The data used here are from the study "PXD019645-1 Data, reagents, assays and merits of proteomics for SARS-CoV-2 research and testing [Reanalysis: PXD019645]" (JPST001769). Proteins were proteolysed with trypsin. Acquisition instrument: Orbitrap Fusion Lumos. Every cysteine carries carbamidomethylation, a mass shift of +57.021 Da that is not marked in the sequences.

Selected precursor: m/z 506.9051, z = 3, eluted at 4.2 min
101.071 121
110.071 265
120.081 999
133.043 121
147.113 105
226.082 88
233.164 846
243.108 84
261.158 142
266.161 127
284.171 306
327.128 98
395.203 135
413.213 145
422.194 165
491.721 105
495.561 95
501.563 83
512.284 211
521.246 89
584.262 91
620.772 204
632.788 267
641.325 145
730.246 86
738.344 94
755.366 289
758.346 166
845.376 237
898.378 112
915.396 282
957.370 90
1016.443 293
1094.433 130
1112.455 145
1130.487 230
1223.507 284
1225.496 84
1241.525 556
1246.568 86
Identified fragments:
147.11 y_1 +K
284.17 y_2 +H
413.21 y_3 +E
512.28 y_4 +V
641.33 y_5 +E
755.37 y_6 +N
915.40 y_7 +C
1016.44 y_8 +T
1130.49 y_9 +N
261.16 b_2 +FI
266.16 y_2-H2O
395.20 y_3-H2O
738.34 y_6-NH3
898.38 y_7-NH3
1241.53 y_10-NH3
620.77 y_10-H2O^2+
233.16 a_2
243.11 int. QN
101.07 imm. Q
110.07 imm. H
120.08 imm. F
133.04 imm. C(cam)
Hits:
- FIQNTCNEVEHK (confidence 0.99)
Mass error: +0.1 ppm
Share of listed intensity explained: 71%
Bond coverage: 10 of 11
Order taken from the database: F1-I2